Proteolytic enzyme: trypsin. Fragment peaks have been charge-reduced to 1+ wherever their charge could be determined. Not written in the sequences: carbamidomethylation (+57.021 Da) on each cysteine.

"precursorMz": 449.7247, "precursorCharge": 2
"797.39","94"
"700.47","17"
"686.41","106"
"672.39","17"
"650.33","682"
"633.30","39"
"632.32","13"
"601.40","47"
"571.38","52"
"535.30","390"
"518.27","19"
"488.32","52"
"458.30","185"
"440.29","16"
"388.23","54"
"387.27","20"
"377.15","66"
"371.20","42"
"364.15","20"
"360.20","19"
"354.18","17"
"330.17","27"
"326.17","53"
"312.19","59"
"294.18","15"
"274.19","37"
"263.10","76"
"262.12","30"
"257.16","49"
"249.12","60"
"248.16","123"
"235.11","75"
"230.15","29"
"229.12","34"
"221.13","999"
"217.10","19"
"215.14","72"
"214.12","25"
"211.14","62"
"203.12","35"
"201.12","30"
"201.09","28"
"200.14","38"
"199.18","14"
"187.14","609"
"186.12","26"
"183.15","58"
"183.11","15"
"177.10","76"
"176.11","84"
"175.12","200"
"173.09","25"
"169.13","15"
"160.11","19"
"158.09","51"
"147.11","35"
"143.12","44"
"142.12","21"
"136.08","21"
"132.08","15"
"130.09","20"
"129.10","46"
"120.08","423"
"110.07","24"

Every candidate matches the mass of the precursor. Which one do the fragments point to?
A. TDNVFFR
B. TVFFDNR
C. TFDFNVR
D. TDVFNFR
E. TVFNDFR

TFDFNVR (C). b and y ions matched in the spectrum: 2 for A, 3 for B, 8 for C, 2 for D and 3 for E.

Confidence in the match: 99%
Matched peaks:
ion	m/z
y1	175.12
y2	274.19
y3	388.23
y4	535.30
y5	650.33
y6	797.39
b2	249.12
b3	364.15
y1-NH3	158.09
y2-NH3	257.16
y3-NH3	371.20
y4-NH3	518.27
y5-H2O	632.32
y5-NH3	633.30
a2	221.13
int(NV-CO)	186.12
int(NV)	214.12
int(FD-CO)	235.11
int(FN)	262.12
int(FD)	263.10
int(DFN)	377.15
imm. F	120.08